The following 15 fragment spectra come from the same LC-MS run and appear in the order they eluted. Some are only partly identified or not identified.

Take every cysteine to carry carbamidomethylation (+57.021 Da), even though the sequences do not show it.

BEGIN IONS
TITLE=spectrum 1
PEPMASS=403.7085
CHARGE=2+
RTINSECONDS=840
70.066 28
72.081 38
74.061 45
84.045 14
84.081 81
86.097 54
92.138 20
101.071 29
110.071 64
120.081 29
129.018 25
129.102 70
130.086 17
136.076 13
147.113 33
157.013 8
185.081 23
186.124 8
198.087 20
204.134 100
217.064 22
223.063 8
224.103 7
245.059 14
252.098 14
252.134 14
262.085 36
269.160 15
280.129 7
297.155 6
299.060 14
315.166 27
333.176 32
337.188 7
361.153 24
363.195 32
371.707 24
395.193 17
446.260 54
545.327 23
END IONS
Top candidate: M[Oxidation]NVLEGK (confidence 0.99)
Peak annotations:
immonium V	72.081
immonium E-H2O	84.045
immonium K-NH3	84.081
immonium L/I	86.097
y1-H2O	129.102
y1-NH3	130.086
y1	147.113
y2-H2O	186.124
b2-CH4SO	198.087
y2	204.134
b2-NH3	245.059
b2	262.085
b3-CH4SO	297.155
y3-H2O	315.166
y3	333.176
b3	361.153
prec-CH4SO^2+	371.707
prec-NH3^2+	395.193
y4	446.260
y5	545.327

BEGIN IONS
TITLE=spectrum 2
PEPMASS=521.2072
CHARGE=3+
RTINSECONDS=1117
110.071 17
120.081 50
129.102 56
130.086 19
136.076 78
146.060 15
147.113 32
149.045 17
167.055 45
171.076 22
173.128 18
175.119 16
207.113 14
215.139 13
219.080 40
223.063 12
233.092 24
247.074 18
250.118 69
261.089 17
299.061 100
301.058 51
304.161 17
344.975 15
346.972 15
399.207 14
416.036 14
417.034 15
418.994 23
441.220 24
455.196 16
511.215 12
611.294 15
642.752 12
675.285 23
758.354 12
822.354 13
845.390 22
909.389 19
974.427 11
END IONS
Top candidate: NYDMESFSM[Oxidation]HRE (confidence 0.99)
Peak annotations:
immonium H	110.071
immonium F	120.081
immonium Y	136.076
a2	250.118
b2-NH3	261.089
y2	304.161
y3	441.220
y7^2+	455.196
y10^2+	642.752
y5	675.285
y6-CH4SO	758.354
y6	822.354
y7-CH4SO	845.390
y7	909.389
y8-CH4SO	974.427

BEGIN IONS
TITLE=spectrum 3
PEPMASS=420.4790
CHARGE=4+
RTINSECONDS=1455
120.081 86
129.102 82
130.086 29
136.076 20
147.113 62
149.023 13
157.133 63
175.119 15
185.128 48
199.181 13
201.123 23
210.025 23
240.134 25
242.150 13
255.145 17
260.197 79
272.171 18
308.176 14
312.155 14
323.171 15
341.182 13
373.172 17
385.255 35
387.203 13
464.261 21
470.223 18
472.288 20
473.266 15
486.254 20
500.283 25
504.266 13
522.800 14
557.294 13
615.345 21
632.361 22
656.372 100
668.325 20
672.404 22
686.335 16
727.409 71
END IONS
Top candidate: EKTEFVEAIKEDIK (confidence 0.90)
Peak annotations:
immonium F	120.081
y1-H2O	129.102
y1-NH3	130.086
y1	147.113
b2-H2O	240.134
y2	260.197
b3-H2O	341.182
internal KED	373.172
y8-H2O^2+	464.261
b4-H2O	470.223
y8^2+	473.266
y4-H2O	486.254
y4	504.266
y9^2+	522.800
y5	632.361
Probably mixed in: IAGVDLPR/2 at m/z 420.75, with y1 175.119, b2 185.128, b3 242.150, y2 272.171, y3 385.255, y4 500.283, y6 656.372, y7 727.409

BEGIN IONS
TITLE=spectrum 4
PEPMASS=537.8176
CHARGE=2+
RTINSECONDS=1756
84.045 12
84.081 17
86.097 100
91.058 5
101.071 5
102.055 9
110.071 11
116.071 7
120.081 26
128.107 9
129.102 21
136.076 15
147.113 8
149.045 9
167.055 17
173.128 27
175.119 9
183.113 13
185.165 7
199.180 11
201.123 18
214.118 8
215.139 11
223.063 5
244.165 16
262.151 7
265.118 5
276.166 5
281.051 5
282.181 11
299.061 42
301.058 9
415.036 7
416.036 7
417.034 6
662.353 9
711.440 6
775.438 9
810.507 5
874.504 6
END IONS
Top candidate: VTVLTM[Oxidation]GLPK (confidence 0.99)
Peak annotations:
immonium K-NH3	84.081
immonium L/I	86.097
y1-H2O	129.102
y1	147.113
a2	173.128
b2-H2O	183.113
b2	201.123
internal LT	215.139
y2	244.165
b3-H2O	282.181
y6	662.353
y7-CH4SO	711.440
y7	775.438
y8-CH4SO	810.507
y8	874.504

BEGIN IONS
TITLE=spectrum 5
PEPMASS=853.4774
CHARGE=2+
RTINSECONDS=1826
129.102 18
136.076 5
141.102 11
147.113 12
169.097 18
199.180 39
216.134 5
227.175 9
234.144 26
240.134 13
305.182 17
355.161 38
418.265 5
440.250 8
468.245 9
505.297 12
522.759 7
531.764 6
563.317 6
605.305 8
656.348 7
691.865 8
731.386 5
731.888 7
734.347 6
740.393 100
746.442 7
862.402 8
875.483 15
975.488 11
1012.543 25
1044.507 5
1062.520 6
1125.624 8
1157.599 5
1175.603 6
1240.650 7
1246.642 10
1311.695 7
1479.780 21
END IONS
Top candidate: LIPAADIHEQISLASK (confidence 0.99)
Peak annotations:
y1-H2O	129.102
internal PA-CO	141.102
y1	147.113
internal PA	169.097
a2	199.180
y2-H2O	216.134
b2	227.175
y2	234.144
internal PAA	240.134
y3	305.182
internal PAAD	355.161
y4	418.265
internal PAADI	468.245
y5	505.297
y10^2+	563.317
internal PAADIH	605.305
y12^2+	656.348
y13^2+	691.865
y14-H2O^2+	731.386
y14-H2O^2+ 13C	731.888
y14^2+	740.393
y7	746.442
y8	875.483
y9	1012.543
y10	1125.624
y11	1240.650
y12	1311.695
y14	1479.780

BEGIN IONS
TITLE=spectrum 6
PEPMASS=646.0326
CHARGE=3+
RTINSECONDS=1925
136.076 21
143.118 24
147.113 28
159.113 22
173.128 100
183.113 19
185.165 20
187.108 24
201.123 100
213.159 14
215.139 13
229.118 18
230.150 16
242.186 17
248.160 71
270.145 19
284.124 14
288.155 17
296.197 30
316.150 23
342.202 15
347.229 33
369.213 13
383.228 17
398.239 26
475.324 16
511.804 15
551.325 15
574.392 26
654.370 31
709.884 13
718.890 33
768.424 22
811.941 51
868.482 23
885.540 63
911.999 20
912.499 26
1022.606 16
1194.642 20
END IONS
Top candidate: LSLSVELGDHPVDVKVTK (confidence 0.99)
Peak annotations:
y1	147.113
internal SV-CO	159.113
a2	173.128
b2-H2O	183.113
internal SV	187.108
b2	201.123
internal VE	229.118
y2-H2O	230.150
y2	248.160
internal SLS-H2O	270.145
internal SLS	288.155
b3-H2O	296.197
internal SVE	316.150
internal VEL	342.202
y3	347.229
b4-H2O	383.228
y4	475.324
y9^2+	511.804
y5	574.392
y12^2+	654.370
y13-H2O^2+	709.884
y13^2+	718.890
y14^2+	768.424
y15^2+	811.941
y16^2+	868.482
y8	885.540
y17^2+	911.999
y17^2+ 13C	912.499
y9	1022.606
y11	1194.642

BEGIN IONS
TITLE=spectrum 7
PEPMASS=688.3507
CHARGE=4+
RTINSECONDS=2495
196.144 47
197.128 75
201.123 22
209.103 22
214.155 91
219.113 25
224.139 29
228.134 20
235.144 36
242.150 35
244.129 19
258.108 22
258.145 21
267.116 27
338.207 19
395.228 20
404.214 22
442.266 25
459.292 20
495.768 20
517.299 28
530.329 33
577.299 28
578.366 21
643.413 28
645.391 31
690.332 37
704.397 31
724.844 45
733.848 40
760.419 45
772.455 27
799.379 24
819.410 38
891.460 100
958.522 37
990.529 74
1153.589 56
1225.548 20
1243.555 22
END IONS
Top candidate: QIIGIAHADAYEDSLYVMDKIQEK (confidence 0.90)
Peak annotations:
internal SL	201.123
internal AH	209.103
a2	214.155
b2-H2O	224.139
b2	242.150
internal DK	244.129
internal QE	258.108
y2-H2O	258.145
b3-NH3	338.207
b4-NH3	395.228
y3	404.214
b10^2+	495.768
y4	517.299
b11^2+	577.299
b6-H2O	578.366
y5	645.391
b13-H2O^2+	690.332
b14-H2O^2+	733.848
y6	760.419
y13^2+	799.379
y7	891.460
b10	990.529
b11	1153.589
Probably mixed in: YVKDVVVETADAEIAAAGIK/3 at m/z 688.04, with y5 459.292, y6 530.329, y7 643.413, b6 704.397, y8 772.455, y10 958.522

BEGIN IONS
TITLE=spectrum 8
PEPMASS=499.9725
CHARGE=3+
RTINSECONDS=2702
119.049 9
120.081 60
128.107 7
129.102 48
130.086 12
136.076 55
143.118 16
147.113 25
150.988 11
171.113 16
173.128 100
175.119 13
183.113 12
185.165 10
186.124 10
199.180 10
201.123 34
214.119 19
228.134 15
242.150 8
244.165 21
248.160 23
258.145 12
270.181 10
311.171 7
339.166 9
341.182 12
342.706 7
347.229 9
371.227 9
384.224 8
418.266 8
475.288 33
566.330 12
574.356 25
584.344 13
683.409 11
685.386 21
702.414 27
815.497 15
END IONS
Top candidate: TVGLVNVLQVGAVTK (confidence 0.99)
Peak annotations:
y1-H2O	129.102
y1-NH3	130.086
internal GL-CO	143.118
y1	147.113
internal GL	171.113
a2	173.128
b2-H2O	183.113
internal VN-CO	186.124
b2	201.123
internal VN	214.119
internal QV	228.134
internal LQ	242.150
y2	248.160
b3	258.145
internal VGL	270.181
y7-H2O^2+	342.706
y3	347.229
b4	371.227
internal GLVN	384.224
y4	418.266
y5	475.288
b6-H2O	566.330
y6	574.356
b6	584.344
b7	683.409
y7-NH3	685.386
y7	702.414
y8	815.497

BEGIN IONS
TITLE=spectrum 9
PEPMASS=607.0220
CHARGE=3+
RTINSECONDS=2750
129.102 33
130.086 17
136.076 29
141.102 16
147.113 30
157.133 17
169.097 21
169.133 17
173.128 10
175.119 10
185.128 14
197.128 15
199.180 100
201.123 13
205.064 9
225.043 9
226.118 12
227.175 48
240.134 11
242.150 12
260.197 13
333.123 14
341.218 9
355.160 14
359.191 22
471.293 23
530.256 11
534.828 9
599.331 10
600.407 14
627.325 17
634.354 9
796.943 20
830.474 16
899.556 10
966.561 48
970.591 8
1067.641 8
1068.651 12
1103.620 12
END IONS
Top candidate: LLAGTFLHPILIGNPDK (confidence 0.90)
Peak annotations:
y1-H2O	129.102
y1-NH3	130.086
y1	147.113
internal LA-CO	157.133
internal LA	185.128
a2	199.180
b2	227.175
internal LAG	242.150
y3	359.191
y5	530.256
y15^2+	796.943
y9	966.561
y10	1103.620
Probably mixed in: M[Oxidation]GGALSNTPAADLGAIVIK/3 at m/z 605.67, with b2 205.064, y2 260.197, b4 333.123, y6 600.407, y9 899.556, y10 970.591, y11 1067.641

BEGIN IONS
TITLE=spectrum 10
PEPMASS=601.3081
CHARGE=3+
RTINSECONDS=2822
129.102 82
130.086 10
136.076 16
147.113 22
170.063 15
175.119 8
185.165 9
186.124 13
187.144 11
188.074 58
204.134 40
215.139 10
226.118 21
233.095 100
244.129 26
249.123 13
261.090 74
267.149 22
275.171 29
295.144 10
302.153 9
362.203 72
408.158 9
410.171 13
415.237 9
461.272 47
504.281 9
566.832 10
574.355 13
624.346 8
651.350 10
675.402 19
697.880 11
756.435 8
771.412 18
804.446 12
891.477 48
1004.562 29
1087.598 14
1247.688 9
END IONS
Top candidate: MEFFDKLSETIVSAGK (confidence 0.99)
Peak annotations:
y1-H2O	129.102
y1-NH3	130.086
y1	147.113
y2-H2O	186.124
internal TI-CO	187.144
y2	204.134
internal TI	215.139
a2	233.095
internal DK	244.129
b2	261.090
internal FF-CO	267.149
y3	275.171
internal FF	295.144
y4	362.203
b3	408.158
internal FFD	410.171
y5	461.272
internal FDKL	504.281
y11^2+	566.832
y6	574.355
y12^2+	624.346
y7	675.402
y13^2+	697.880
y14^2+	771.412
y8	804.446
y9	891.477
y10	1004.562
y12	1247.688

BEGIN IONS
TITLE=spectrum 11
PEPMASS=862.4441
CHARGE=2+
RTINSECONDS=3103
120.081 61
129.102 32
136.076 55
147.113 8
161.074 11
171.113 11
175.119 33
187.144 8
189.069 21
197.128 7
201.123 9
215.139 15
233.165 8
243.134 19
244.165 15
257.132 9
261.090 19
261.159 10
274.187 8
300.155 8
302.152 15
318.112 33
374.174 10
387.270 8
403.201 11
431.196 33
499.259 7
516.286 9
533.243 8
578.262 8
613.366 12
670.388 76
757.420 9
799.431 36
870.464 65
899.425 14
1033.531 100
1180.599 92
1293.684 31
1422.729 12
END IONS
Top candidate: IGMELFYAEGPEIVR (confidence 0.99)
Peak annotations:
immonium F	120.081
immonium Y	136.076
internal GM-CO	161.074
b2	171.113
y1	175.119
internal GM	189.069
internal EL-CO	215.139
internal LF-CO	233.165
internal EL	243.134
internal ME	261.090
internal LF	261.159
y2	274.187
b3	302.152
internal GME	318.112
internal MEL	374.174
y3	387.270
a4	403.201
b4	431.196
y5	613.366
y6	670.388
y7	799.431
y8	870.464
y9	1033.531
y10	1180.599
y11	1293.684
y12	1422.729

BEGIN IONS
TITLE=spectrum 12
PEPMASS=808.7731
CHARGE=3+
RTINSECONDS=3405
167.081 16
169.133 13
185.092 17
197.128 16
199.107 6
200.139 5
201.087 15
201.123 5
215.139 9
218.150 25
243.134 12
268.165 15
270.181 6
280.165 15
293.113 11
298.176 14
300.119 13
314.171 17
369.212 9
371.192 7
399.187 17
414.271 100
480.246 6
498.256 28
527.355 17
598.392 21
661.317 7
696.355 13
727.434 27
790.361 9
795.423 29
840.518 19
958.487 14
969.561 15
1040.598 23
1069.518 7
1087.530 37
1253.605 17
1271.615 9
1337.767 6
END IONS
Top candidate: TPVPSDVVYEPSIAELEALPVAK (confidence 0.99)
Peak annotations:
internal PS-H2O	167.081
internal PV-CO	169.133
internal PS	185.092
internal PV	197.128
b2	199.107
y2-H2O	200.139
internal AE	201.087
y2-NH3	201.123
internal EL-CO	215.139
y2	218.150
internal EL	243.134
internal PVA	268.165
a3	270.181
b3-H2O	280.165
internal YE	293.113
b3	298.176
internal PSD	300.119
internal DVV	314.171
internal PSIA	369.212
internal VPSD	399.187
y4	414.271
internal PSDVV	498.256
y5	527.355
y6	598.392
internal PSDVVY	661.317
b7	696.355
y7	727.434
b8	795.423
y8	840.518
b9	958.487
y9	969.561
y10	1040.598
b10-H2O	1069.518
b10	1087.530
b12-H2O	1253.605
b12	1271.615
y13	1337.767

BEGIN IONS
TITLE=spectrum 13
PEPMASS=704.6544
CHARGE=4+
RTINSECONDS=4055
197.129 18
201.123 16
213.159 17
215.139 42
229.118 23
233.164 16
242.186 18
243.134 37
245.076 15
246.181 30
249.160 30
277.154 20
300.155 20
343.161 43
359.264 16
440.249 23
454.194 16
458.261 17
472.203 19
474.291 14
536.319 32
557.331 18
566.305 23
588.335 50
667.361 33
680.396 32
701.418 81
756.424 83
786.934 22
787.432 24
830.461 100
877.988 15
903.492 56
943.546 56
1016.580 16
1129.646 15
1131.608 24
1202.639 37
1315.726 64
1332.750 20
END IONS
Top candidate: [Acetyl]-AKLTTAEFIDAIKELSVLELNDLVK (confidence 0.75); alternatively AK[Acetyl]LTTAEFIDAIKELSVLELNDLVK (confidence 0.10); alternatively none of these (confidence 0.15)
Peak annotations, taking the likeliest candidate:
y2	246.181
internal IDA	300.155
internal LND	343.161
y3	359.264
internal KELS	458.261
internal ELND	472.203
y4	474.291
b5	557.331
y5	588.335
y6	701.418
b14^2+	787.432
y7	830.461
y8	943.546
y10	1129.646

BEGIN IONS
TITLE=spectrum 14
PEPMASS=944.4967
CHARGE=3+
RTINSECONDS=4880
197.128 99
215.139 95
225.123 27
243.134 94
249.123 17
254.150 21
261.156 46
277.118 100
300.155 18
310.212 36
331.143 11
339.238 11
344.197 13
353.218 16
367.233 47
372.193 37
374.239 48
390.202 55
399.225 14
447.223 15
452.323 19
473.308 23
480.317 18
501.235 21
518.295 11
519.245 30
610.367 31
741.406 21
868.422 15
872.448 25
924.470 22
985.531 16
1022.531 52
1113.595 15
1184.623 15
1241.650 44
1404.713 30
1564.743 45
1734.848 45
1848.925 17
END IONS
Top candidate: ELFELGVPVLGLCYGAQLMMHVLGGK (confidence 0.99)
Peak annotations:
internal VP	197.128
a2	215.139
b2-H2O	225.123
b2	243.134
internal FE-CO	249.123
internal GVP	254.150
y3	261.156
internal FE	277.118
internal ELG	300.155
internal PVL	310.212
internal GLC	331.143
internal GVPV	353.218
internal LGVP	367.233
b3-H2O	372.193
y4	374.239
b3	390.202
internal ELGV	399.225
internal FELG	447.223
y5	473.308
internal PVLGL	480.317
b4-H2O	501.235
b4	519.245
y6	610.367
y7	741.406
y8	872.448
y17^2+	924.470
y9	985.531
y19^2+	1022.531
y10	1113.595
y11	1184.623
y12	1241.650
y13	1404.713
y14	1564.743
y16	1734.848

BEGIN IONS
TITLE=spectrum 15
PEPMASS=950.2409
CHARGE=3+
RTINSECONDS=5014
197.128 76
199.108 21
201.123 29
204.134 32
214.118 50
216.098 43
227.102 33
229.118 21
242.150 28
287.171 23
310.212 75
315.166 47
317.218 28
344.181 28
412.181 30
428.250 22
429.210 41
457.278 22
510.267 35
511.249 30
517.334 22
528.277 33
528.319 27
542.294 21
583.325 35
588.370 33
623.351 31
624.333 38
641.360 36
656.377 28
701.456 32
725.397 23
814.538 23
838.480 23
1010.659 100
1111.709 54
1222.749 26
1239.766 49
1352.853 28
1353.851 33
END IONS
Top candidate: VNTGGVIPVIFAQSLLQTPVIIASLLGK (confidence 0.99)
Peak annotations:
internal PV	197.128
internal TP	199.108
internal SL	201.123
y2	204.134
b2	214.118
internal NT	216.098
internal LQ	242.150
a3	287.171
internal VIP	310.212
b3	315.166
y3	317.218
b5-NH3	412.181
b5	429.210
internal PVIF	457.278
b6-H2O	510.267
b6-NH3	511.249
y5	517.334
b6	528.277
internal PVIFA	528.319
y6	588.370
b7-H2O	623.351
b7-NH3	624.333
b7	641.360
internal PVIFAQ	656.377
y7	701.456
y8	814.538
y10	1010.659
y11	1111.709
y12-NH3	1222.749
y12	1239.766
y13	1352.853
y13 13C	1353.851

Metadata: Sample species: Roseburia intestinalis L1-82. The digestion used trypsin. The spectra come from Q Exactive, and fragmentation was by HCD.